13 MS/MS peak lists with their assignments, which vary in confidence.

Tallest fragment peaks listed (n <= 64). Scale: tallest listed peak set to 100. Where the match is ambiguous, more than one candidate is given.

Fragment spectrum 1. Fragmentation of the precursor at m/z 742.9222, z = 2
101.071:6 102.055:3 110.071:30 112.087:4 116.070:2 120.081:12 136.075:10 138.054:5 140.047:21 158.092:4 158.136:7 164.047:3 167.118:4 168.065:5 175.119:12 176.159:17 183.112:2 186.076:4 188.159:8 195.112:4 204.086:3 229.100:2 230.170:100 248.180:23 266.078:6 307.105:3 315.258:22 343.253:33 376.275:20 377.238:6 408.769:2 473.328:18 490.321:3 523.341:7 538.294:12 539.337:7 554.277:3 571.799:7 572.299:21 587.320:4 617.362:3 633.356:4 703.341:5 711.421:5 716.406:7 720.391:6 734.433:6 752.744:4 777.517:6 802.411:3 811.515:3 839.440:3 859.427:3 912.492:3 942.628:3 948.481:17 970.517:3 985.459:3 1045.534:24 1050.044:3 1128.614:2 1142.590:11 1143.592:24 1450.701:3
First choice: [+229.1629]-LPPPMSC[+57.0215]PK[+229.1629]
Certainty: highly likely, 95%
What each peak is:
101.071 6 none
102.055 3 none
110.071 30 none
112.087 4 none
116.070 2 none
120.081 12 none
136.075 10 none
138.054 5 none
140.047 21 none
158.092 4 none
158.136 7 none
164.047 3 none
167.118 4 none
168.065 5 none
175.119 12 none
176.159 17 none
183.112 2 none
186.076 4 none
188.159 8 none
195.112 4 none
204.086 3 none
229.100 2 none
230.170 100 tag ion
248.180 23 none
266.078 6 none
307.105 3 none
315.258 22 a(1)
343.253 33 b(1)
376.275 20 y(1)
377.238 6 none
408.769 2 none
473.328 18 y(2)
490.321 3 none
523.341 7 none
538.294 12 none
539.337 7 none
554.277 3 none
571.799 7 y(8) 2+
572.299 21 none
587.320 4 none
617.362 3 none
633.356 4 y(3)
703.341 5 none
711.421 5 none
716.406 7 none
720.391 6 y(4)
734.433 6 none
752.744 4 none
777.517 6 none
802.411 3 none
811.515 3 none
839.440 3 none
859.427 3 none
912.492 3 none
942.628 3 none
948.481 17 y(6)
970.517 3 none
985.459 3 none
1045.534 24 y(7)
1050.044 3 none
1128.614 2 none
1142.590 11 y(8)
1143.592 24 none
1450.701 3 none

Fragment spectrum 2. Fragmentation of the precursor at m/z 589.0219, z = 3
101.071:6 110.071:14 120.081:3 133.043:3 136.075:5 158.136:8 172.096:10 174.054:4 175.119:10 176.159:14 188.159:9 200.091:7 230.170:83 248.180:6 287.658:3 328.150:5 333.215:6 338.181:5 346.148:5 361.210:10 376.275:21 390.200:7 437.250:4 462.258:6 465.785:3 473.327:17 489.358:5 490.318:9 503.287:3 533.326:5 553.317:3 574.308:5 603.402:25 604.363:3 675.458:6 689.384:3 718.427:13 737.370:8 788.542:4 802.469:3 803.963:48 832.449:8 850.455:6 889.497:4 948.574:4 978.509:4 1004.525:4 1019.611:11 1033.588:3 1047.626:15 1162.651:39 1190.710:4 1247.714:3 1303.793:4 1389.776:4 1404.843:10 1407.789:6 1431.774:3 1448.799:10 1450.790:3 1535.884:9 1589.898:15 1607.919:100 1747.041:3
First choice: [+229.1629]-MTLK[+229.1629]DDLNK[+229.1629]
Certainty: almost certain, 98%
What each peak is:
101.071 6 none
110.071 14 none
120.081 3 none
133.043 3 none
136.075 5 none
158.136 8 none
172.096 10 none
174.054 4 none
175.119 10 none
176.159 14 none
188.159 9 none
200.091 7 none
230.170 83 tag ion
248.180 6 none
287.658 3 none
328.150 5 none
333.215 6 a(1)
338.181 5 none
346.148 5 none
361.210 10 b(1)
376.275 21 y(1)
390.200 7 none
437.250 4 none
462.258 6 b(2)
465.785 3 none
473.327 17 none
489.358 5 none
490.318 9 y(2)
503.287 3 none
533.326 5 none
553.317 3 none
574.308 5 none
603.402 25 y(3)
604.363 3 none
675.458 6 none
689.384 3 none
718.427 13 y(4)
737.370 8 none
788.542 4 none
802.469 3 none
803.963 48 none
832.449 8 none
850.455 6 none
889.497 4 none
948.574 4 none
978.509 4 none
1004.525 4 none
1019.611 11 none
1033.588 3 none
1047.626 15 b(5)
1162.651 39 b(6)
1190.710 4 y(6)
1247.714 3 none
1303.793 4 y(7)
1389.776 4 b(8)
1404.843 10 y(8)
1407.789 6 none
1431.774 3 none
1448.799 10 none
1450.790 3 none
1535.884 9 none
1589.898 15 none
1607.919 100 none
1747.041 3 none

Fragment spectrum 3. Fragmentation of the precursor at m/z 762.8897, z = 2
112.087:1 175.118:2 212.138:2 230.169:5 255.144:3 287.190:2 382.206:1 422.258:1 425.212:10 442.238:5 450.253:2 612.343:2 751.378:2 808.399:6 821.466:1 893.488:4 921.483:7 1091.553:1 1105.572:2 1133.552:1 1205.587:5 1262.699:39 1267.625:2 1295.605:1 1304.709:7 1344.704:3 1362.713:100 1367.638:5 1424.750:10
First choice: no confident match

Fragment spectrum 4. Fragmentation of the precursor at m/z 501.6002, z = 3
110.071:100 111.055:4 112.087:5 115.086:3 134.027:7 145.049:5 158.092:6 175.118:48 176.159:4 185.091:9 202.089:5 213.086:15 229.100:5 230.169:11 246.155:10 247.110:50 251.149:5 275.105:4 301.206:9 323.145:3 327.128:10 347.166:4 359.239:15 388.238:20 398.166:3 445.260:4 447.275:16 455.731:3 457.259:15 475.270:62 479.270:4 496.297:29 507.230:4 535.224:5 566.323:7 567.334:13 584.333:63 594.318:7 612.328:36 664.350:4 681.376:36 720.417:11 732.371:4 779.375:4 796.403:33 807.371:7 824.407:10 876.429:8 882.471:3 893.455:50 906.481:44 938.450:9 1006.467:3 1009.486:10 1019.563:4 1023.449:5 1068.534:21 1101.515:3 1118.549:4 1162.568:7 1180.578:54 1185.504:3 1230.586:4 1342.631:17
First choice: none found

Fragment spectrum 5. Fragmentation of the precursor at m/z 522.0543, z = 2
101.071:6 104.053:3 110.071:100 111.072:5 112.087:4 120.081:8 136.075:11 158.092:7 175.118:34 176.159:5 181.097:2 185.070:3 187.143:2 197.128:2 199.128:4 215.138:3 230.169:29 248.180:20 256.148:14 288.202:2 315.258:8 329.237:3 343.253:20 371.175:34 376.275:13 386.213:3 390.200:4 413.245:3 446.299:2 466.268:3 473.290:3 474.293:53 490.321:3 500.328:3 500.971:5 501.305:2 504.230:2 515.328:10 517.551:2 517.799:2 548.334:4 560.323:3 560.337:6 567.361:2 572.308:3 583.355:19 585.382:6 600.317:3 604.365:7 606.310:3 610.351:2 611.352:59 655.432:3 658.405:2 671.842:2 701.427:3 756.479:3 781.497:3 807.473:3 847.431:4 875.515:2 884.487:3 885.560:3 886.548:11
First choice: unassigned

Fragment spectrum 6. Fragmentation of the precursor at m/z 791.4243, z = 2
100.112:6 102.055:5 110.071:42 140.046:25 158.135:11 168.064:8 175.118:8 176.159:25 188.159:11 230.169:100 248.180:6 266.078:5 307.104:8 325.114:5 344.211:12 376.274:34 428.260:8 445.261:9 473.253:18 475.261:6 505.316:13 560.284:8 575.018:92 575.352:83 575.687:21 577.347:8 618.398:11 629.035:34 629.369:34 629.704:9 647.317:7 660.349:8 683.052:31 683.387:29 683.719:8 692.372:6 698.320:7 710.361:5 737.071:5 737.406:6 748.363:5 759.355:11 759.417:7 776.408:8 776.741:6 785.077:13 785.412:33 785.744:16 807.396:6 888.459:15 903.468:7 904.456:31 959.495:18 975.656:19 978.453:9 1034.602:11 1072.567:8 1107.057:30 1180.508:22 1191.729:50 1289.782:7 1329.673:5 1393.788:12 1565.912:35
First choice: unidentified

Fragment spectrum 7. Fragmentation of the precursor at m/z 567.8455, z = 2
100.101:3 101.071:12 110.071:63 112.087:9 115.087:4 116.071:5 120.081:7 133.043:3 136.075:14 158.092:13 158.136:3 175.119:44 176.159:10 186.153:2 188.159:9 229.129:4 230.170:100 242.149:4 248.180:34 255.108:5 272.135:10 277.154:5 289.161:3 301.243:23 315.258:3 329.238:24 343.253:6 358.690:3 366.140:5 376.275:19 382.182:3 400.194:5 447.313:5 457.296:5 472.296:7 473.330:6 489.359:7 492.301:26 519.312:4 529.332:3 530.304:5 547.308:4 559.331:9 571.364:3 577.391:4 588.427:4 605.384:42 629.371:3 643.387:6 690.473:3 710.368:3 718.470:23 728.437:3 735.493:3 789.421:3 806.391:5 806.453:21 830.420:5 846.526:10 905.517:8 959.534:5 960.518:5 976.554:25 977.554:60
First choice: [+229.1629]-VYLLQNR
Certainty: highly likely, 90%
What each peak is:
100.101 3 none
101.071 12 Imm-Q
110.071 63 none
112.087 9 Imm-R-NH3
115.087 4 none
116.071 5 none
120.081 7 none
133.043 3 none
136.075 14 Imm-Y
158.092 13 y(1)-NH3
158.136 3 none
175.119 44 y(1)
176.159 10 none
186.153 2 none
188.159 9 none
229.129 4 none
230.170 100 tag ion
242.149 4 none
248.180 34 none
255.108 5 none
272.135 10 y(2)-NH3
277.154 5 none
289.161 3 y(2)
301.243 23 a(1)
315.258 3 none
329.238 24 b(1)
343.253 6 none
358.690 3 none
366.140 5 none
376.275 19 none
382.182 3 none
400.194 5 y(3)-NH3
447.313 5 none
457.296 5 none
472.296 7 none
473.330 6 none
489.359 7 none
492.301 26 b(2)
519.312 4 none
529.332 3 none
530.304 5 y(4)
547.308 4 none
559.331 9 precursor-NH3 2+
571.364 3 none
577.391 4 a(3)
588.427 4 none
605.384 42 b(3)
629.371 3 none
643.387 6 y(5)
690.473 3 a(4)
710.368 3 none
718.470 23 b(4)
728.437 3 none
735.493 3 none
789.421 3 y(6)-NH3
806.391 5 none
806.453 21 y(6)
830.420 5 none
846.526 10 b(5)
905.517 8 none
959.534 5 none
960.518 5 none
976.554 25 none
977.554 60 none

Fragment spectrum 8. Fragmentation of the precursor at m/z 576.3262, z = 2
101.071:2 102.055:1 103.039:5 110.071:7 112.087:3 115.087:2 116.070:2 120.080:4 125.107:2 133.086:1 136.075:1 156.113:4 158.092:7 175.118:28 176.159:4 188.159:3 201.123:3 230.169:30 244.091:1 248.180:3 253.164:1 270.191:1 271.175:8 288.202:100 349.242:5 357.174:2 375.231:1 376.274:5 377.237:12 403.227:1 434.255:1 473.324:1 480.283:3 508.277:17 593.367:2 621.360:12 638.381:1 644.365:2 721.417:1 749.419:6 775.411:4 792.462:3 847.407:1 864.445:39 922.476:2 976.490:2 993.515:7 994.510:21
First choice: [+229.1629]-FMLQDLR
Certainty: more likely than not, 65%
Other candidates: [+229.1629]-FMIQDLR (less likely, 20%)
The I/L forms fit the peaks equally well.
What each peak is under the best match:
101.071 2 Imm-Q
102.055 1 none
103.039 5 none
110.071 7 none
112.087 3 Imm-R-NH3
115.087 2 none
116.070 2 none
120.080 4 Imm-F
125.107 2 none
133.086 1 none
136.075 1 none
156.113 4 none
158.092 7 y(1)-NH3
175.118 28 y(1)
176.159 4 none
188.159 3 none
201.123 3 none
230.169 30 tag ion
244.091 1 int QD
248.180 3 none
253.164 1 none
270.191 1 y(2)-H2O
271.175 8 y(2)-NH3
288.202 100 y(2)
349.242 5 a(1)
357.174 2 int LQD
375.231 1 none
376.274 5 none
377.237 12 b(1)
403.227 1 y(3)
434.255 1 none
473.324 1 none
480.283 3 a(2)
508.277 17 b(2)
593.367 2 a(3)
621.360 12 b(3)
638.381 1 none
644.365 2 y(5)
721.417 1 none
749.419 6 b(4)
775.411 4 y(6)
792.462 3 none
847.407 1 none
864.445 39 b(5)
922.476 2 none
976.490 2 none
993.515 7 none
994.510 21 none

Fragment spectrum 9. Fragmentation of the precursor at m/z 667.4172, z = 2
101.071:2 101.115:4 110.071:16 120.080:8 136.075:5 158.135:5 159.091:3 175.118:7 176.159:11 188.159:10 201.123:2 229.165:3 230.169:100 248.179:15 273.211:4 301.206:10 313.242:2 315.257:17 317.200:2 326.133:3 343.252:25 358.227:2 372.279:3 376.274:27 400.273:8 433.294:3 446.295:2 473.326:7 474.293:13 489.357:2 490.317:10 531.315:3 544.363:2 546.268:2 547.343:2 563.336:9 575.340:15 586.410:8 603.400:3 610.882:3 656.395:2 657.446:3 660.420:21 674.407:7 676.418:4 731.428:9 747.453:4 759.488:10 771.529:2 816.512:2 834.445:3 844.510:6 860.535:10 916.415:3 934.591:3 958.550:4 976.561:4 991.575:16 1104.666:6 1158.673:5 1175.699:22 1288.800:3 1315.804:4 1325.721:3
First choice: [+229.1629]-LFPSIGNK[+229.1629]
Certainty: highly likely, 95%
What each peak is:
101.071 2 none
101.115 4 none
110.071 16 none
120.080 8 Imm-F
136.075 5 none
158.135 5 none
159.091 3 none
175.118 7 none
176.159 11 none
188.159 10 none
201.123 2 none
229.165 3 none
230.169 100 tag ion
248.179 15 none
273.211 4 none
301.206 10 none
313.242 2 none
315.257 17 a(1)
317.200 2 none
326.133 3 none
343.252 25 b(1)
358.227 2 none
372.279 3 none
376.274 27 y(1)
400.273 8 none
433.294 3 none
446.295 2 none
473.326 7 none
474.293 13 none
489.357 2 none
490.317 10 b(2)
531.315 3 none
544.363 2 none
546.268 2 none
547.343 2 y(3)
563.336 9 none
575.340 15 none
586.410 8 none
603.400 3 none
610.882 3 none
656.395 2 b(4)-H2O
657.446 3 none
660.420 21 y(4)
674.407 7 b(4)
676.418 4 none
731.428 9 none
747.453 4 y(5)
759.488 10 none
771.529 2 none
816.512 2 a(6)
834.445 3 none
844.510 6 b(6)
860.535 10 none
916.415 3 none
934.591 3 none
958.550 4 b(7)
976.561 4 none
991.575 16 y(7)
1104.666 6 none
1158.673 5 none
1175.699 22 none
1288.800 3 none
1315.804 4 none
1325.721 3 none

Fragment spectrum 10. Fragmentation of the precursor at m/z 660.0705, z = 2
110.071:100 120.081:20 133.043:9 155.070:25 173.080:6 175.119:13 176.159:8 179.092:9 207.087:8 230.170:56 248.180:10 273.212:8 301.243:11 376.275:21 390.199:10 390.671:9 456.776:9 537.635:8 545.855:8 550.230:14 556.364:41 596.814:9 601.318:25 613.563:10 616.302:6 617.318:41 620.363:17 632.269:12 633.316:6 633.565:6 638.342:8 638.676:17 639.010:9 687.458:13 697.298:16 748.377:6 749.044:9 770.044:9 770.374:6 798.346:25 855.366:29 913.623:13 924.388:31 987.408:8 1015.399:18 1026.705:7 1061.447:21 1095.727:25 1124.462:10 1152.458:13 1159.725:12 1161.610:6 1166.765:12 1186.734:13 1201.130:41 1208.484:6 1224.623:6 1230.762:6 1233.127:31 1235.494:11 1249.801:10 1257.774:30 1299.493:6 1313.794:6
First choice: unidentified

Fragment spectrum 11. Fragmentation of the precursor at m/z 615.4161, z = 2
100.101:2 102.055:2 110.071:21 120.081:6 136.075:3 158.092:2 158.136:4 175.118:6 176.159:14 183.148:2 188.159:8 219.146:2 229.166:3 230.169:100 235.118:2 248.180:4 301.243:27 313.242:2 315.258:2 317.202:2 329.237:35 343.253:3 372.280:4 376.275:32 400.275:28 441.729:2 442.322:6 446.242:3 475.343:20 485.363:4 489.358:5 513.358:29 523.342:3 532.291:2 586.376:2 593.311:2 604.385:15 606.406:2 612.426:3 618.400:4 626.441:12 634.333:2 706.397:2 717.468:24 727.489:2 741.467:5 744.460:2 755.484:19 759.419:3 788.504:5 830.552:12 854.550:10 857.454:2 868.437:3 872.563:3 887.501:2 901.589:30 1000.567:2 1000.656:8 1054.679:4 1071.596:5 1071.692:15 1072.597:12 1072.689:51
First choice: [+229.1629]-VAILEVK[+229.1629]
Certainty: highly likely, 95%
What each peak is:
100.101 2 none
102.055 2 Imm-E
110.071 21 none
120.081 6 none
136.075 3 none
158.092 2 none
158.136 4 none
175.118 6 none
176.159 14 none
183.148 2 none
188.159 8 none
219.146 2 none
229.166 3 none
230.169 100 tag ion
235.118 2 none
248.180 4 none
301.243 27 a(1)
313.242 2 none
315.258 2 none
317.202 2 none
329.237 35 b(1)
343.253 3 none
372.280 4 a(2)
376.275 32 y(1)
400.275 28 b(2)
441.729 2 none
442.322 6 none
446.242 3 none
475.343 20 y(2)
485.363 4 a(3)
489.358 5 none
513.358 29 b(3)
523.342 3 none
532.291 2 none
586.376 2 y(3)-H2O
593.311 2 none
604.385 15 y(3)
606.406 2 precursor-H2O 2+
612.426 3 none
618.400 4 none
626.441 12 b(4)
634.333 2 none
706.397 2 none
717.468 24 y(4)
727.489 2 a(5)
741.467 5 none
744.460 2 none
755.484 19 b(5)
759.419 3 none
788.504 5 none
830.552 12 y(5)
854.550 10 b(6)
857.454 2 none
868.437 3 none
872.563 3 none
887.501 2 none
901.589 30 y(6)
1000.567 2 none
1000.656 8 none
1054.679 4 none
1071.596 5 none
1071.692 15 none
1072.597 12 none
1072.689 51 none

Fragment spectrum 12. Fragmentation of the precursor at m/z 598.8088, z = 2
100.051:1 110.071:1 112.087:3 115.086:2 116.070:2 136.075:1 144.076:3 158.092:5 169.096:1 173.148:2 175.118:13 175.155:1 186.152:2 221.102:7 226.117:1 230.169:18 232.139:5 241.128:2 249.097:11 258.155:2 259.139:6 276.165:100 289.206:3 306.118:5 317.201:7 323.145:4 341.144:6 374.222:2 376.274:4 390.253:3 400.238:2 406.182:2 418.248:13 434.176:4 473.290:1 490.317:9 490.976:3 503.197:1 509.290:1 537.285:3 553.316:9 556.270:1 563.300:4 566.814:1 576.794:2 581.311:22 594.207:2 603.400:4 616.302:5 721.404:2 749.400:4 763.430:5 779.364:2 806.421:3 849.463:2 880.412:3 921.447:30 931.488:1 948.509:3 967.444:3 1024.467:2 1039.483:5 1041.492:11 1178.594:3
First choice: no peptide assigned

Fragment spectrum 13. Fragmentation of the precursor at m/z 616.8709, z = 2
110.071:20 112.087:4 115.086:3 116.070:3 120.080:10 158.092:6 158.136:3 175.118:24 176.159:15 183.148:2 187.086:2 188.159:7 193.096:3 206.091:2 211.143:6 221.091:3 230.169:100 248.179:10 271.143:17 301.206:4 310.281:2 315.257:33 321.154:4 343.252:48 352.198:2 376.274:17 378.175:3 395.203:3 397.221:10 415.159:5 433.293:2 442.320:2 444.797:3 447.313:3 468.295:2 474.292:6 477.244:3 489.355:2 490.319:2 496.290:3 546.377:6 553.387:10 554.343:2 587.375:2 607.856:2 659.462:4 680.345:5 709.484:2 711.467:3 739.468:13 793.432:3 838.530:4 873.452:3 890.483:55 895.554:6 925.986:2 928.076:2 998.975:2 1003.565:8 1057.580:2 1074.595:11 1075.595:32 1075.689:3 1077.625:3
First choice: [+229.1629]-LPLWVGYR
Certainty: highly likely, 95%
What each peak is:
110.071 20 none
112.087 4 Imm-R-NH3
115.086 3 none
116.070 3 none
120.080 10 none
158.092 6 y(1)-NH3
158.136 3 none
175.118 24 y(1)
176.159 15 none
183.148 2 none
187.086 2 none
188.159 7 none
193.096 3 none
206.091 2 none
211.143 6 none
221.091 3 none
230.169 100 tag ion
248.179 10 none
271.143 17 none
301.206 4 none
310.281 2 none
315.257 33 a(1)
321.154 4 y(2)-NH3
343.252 48 b(1)
352.198 2 none
376.274 17 none
378.175 3 y(3)-NH3
395.203 3 y(3)
397.221 10 y(6) 2+
415.159 5 none
433.293 2 none
442.320 2 none
444.797 3 none
447.313 3 none
468.295 2 none
474.292 6 none
477.244 3 y(4)-NH3
489.355 2 none
490.319 2 none
496.290 3 int PLWV
546.377 6 none
553.387 10 b(3)
554.343 2 none
587.375 2 none
607.856 2 precursor-H2O 2+
659.462 4 none
680.345 5 y(5)
709.484 2 none
711.467 3 a(4)
739.468 13 b(4)
793.432 3 y(6)
838.530 4 b(5)
873.452 3 y(7)-NH3
890.483 55 y(7)
895.554 6 b(6)
925.986 2 none
928.076 2 none
998.975 2 none
1003.565 8 none
1057.580 2 none
1074.595 11 none
1075.595 32 none
1075.689 3 none
1077.625 3 none

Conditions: The material is from Nematostella vectensis. Digestion was done with trypsin. The data come from Q Exactive.